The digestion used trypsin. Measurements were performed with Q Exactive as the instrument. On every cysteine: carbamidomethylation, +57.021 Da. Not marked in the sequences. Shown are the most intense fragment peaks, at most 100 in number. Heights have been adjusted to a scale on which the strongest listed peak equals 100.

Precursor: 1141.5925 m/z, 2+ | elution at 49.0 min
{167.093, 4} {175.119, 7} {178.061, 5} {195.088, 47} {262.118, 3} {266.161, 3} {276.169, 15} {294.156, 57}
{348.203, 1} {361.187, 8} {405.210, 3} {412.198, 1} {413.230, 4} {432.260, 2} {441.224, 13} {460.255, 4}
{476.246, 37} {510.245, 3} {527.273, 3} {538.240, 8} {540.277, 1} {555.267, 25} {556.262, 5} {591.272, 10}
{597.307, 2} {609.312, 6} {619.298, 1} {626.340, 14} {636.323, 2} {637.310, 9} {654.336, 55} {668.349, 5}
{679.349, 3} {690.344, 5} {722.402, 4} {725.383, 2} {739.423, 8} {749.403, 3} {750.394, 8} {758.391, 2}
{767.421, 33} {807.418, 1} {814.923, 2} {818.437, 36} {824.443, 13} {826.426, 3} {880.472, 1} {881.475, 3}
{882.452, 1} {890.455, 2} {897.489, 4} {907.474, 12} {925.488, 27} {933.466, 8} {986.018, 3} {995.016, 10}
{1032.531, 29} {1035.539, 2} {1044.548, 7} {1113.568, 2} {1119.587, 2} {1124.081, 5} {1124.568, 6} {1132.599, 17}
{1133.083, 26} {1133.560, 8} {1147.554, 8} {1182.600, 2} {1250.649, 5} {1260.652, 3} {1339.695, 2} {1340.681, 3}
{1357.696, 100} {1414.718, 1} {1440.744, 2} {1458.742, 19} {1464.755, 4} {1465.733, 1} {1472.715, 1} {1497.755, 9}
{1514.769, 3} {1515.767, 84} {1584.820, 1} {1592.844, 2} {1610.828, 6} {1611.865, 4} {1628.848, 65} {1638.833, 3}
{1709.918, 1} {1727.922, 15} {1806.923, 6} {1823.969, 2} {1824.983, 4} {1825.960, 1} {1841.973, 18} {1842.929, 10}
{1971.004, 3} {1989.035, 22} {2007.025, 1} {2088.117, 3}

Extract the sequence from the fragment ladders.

From precursor m/z 1141.5925 and charge 2+, the neutral mass comes to 2281.170 Da.

y ladder from the C-terminus, baseline water + proton = 19.018:
y1 175.119: +156.101 = R
y2 276.169: +101.050 = T
y3 405.210: +129.041 = E
y4 476.246: +71.036 = A
y5 591.272: +115.026 = D
y6 690.344: +99.072 = V
y7 818.437: +128.093 = K
y8 933.466: +115.029 = D
y9 1032.531: +99.065 = V
y10 1147.554: +115.023 = D
y11 1260.652: +113.098 = L/I
y12 1357.696: +97.044 = P
y13 1458.742: +101.046 = T
y14 1515.767: +57.025 = G
y15 1628.848: +113.081 = L/I
y16 1727.922: +99.074 = V
y17 1841.973: +114.051 = N
y18 1989.035: +147.062 = F
y19 2088.117: +99.082 = V
How far from the last y ion to MH+? 194.06 = perhaps G + H (order unknown)

For the b series, read from the N-terminus and start from a proton (1.007):
b2 195.088: +194.081 = perhaps G + H (order unknown)
b3 294.156: +99.068 = V
b4 441.224: +147.068 = F
b5 555.267: +114.043 = N
b6 654.336: +99.069 = V
b7 767.421: +113.085 = L/I
b8 824.443: +57.022 = G
b9 925.488: +101.045 = T
b ion 1250.649: +325.161 = residues not identified by this step
b ion 1464.755: +214.106 = perhaps D + V (order unknown)
b ion 1592.844: +128.089 = K
b ion 1806.923: +214.079 = perhaps D + V (order unknown)

Putting the steps together: [194.081]VFNVLGTPLDVDKVDAETR. This is not a full sequence. L is written for L/I.

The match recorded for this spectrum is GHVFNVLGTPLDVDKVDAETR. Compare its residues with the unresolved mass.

Gap 194.081 -> GH (194.080)
Peptide mass: 2281.170 Da (calculated).

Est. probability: 99%
Peak annotations: 167.093 = a2, 175.119 = y1, 195.088 = b2, 262.118 = FN internal, 266.161 = a3, 276.169 = y2, 294.156 = b3, 361.187 = VFN internal, 405.210 = y3, 413.230 = a4, 441.224 = b4, 460.255 = VFNV internal, 476.246 = y4, 527.273 = a5, 538.240 = b5-NH3, 555.267 = b5, 591.272 = y5, 626.340 = a6, 636.323 = b6-H2O, 637.310 = b6-NH3, 654.336 = b6, 679.349 = y12^2, 690.344 = y6, 739.423 = a7, 749.403 = b7-H2O, 750.394 = b7-NH3, 758.391 = y14^2, 767.421 = b7, 807.418 = b8-NH3, 814.923 = y15^2, 818.437 = y7, 824.443 = b8, 897.489 = a9, 907.474 = b9-H2O, 925.488 = b9, 933.466 = y8, 986.018 = y18-H2O^2, 995.016 = y18^2, 1032.531 = y9, 1035.539 = y19-H2O^2, 1044.548 = y19^2, 1132.599 = precursor-H2O^2, 1133.083 = precursor-NH3^2, 1147.554 = y10, 1250.649 = b12, 1260.652 = y11, 1339.695 = y12-H2O, 1340.681 = y12-NH3, 1357.696 = y12, 1440.744 = y13-H2O, 1458.742 = y13, 1464.755 = b14, 1497.755 = y14-H2O, 1515.767 = y14, 1592.844 = b15, 1610.828 = y15-H2O, 1628.848 = y15, 1709.918 = y16-H2O, 1727.922 = y16, 1806.923 = b17, 1823.969 = y17-H2O, 1824.983 = y17-H2O 13C, 1841.973 = y17, 1971.004 = y18-H2O, 1989.035 = y18, 2007.025 = b19, 2088.117 = y19